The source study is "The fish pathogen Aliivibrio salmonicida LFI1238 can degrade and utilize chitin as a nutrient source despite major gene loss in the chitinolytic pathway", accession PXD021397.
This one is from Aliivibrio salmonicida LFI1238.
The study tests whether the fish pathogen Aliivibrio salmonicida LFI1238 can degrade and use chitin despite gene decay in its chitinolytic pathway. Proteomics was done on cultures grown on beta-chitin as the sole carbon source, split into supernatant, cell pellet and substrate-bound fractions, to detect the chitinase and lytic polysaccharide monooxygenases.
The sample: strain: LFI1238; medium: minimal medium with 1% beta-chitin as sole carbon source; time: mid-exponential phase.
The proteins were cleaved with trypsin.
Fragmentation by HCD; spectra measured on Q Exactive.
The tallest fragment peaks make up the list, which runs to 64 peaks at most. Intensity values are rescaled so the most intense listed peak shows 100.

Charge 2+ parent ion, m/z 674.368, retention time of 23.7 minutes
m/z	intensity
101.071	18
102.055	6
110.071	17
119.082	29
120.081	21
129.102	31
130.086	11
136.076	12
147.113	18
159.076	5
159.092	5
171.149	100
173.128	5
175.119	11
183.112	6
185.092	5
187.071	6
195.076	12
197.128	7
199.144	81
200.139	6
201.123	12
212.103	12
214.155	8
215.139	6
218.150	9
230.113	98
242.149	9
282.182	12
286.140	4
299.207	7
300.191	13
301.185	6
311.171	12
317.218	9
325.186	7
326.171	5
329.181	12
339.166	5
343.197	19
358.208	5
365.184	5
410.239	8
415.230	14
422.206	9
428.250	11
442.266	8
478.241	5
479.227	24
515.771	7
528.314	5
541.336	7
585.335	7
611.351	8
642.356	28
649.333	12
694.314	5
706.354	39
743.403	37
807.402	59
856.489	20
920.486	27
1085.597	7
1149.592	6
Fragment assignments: 147.113: y1 | 218.150: y2 | 365.184: y3 | 422.206: y4 | 479.227: y5 | 649.333: y7 | 706.354: y8 | 807.402: y9 | 920.486: y10 | 1149.592: y12 | 199.144: b2 | 300.191: b3 | 428.250: b4 | 541.336: b5 | 129.102: y1-H2O | 130.086: y1-NH3 | 200.139: y2-H2O | 201.123: y2-NH3 | 301.185: y3-CH4SO | 358.208: y4-CH4SO | 415.230: y5-CH4SO | 528.314: y6-CH4SO | 585.335: y7-CH4SO | 642.356: y8-CH4SO | 743.403: y9-CH4SO | 856.489: y10-CH4SO | 515.771: y11-H2O++ | 1085.597: y12-CH4SO | 282.182: b3-H2O | 410.239: b4-H2O | 171.149: a2 | 159.076: internal TG | 197.128: internal LT-H2O | 212.103: internal TQ-H2O | 214.155: internal QL-CO | 215.139: internal LT | 230.113: internal TQ | 242.149: internal QL | 311.171: internal VTQ-H2O | 325.186: internal TQL-H2O | 329.181: internal VTQ | 343.197: internal TQL | 442.266: internal VTQL | 101.071: Q immonium
First choice: VVTQLTGGLGGM[Oxidation]AK - 99%
Molecular formula: C57H102N16O19S | Monoisotopic mass: 1346.7228 Da | Backbone bonds with an ion: 11 of 13 | Protein: Dihydrolipoyl dehydrogenase (lpdA, B6ELF5) | Residues: 93-106 | Protein's organism: Aliivibrio salmonicida | Order taken from the database: G8-L9